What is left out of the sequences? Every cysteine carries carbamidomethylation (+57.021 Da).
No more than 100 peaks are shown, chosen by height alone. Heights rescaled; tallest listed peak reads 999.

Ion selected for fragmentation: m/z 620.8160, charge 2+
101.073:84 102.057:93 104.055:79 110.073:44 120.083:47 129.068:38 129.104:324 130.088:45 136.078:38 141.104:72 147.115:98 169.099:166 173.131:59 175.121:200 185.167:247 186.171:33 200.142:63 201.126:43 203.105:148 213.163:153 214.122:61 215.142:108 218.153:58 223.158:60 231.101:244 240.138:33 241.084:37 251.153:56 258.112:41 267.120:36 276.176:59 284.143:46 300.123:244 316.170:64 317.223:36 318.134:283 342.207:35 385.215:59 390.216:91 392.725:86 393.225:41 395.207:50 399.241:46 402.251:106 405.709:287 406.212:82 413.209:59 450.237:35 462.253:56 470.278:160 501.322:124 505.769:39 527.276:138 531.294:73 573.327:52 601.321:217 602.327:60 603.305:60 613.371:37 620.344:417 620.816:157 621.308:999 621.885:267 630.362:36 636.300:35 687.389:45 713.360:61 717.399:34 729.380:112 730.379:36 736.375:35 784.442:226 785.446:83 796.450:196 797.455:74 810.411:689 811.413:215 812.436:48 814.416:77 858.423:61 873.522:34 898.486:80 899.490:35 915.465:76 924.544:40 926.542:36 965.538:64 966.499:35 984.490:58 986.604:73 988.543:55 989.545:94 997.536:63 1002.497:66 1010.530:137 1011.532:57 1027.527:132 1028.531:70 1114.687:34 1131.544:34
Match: TESLPWHSAGR (prob. 99%)
Chemical formula: C54H81N17O17
Calculated monoisotopic mass: 1239.5996 Da
Precursor error: +14.3 ppm
Stretches of unproven order: T1-E2, S8-G10
Peaks accounted for: 175.121 (y1+); 390.216 (y4+); 527.276 (y5+); 713.360 (y6+); 810.411 (y7+); 405.709 (y7++); 462.253 (y8++); 1010.530 (y9+); 505.769 (y9++); 231.101 (b2+); 318.134 (b3+); 300.123 (b3-H2O+); 413.209 (b4-H2O+); 203.105 (a2+); 620.816 (precursor++); 636.300 (int PWHSAG); 102.057 (immonium E); 110.073 (immonium H); 406.212 (y7++ isotope); 811.413 (y7+ isotope); 1011.532 (y9+ isotope)

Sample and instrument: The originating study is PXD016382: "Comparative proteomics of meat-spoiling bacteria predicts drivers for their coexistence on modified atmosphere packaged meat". Recorded for this sample: material: bacterial cells; medium: meat simulation medium; time: exponential growth phase. Digestion was done with trypsin. Spectra from Q Exactive HF-X, fragmentation method HCD.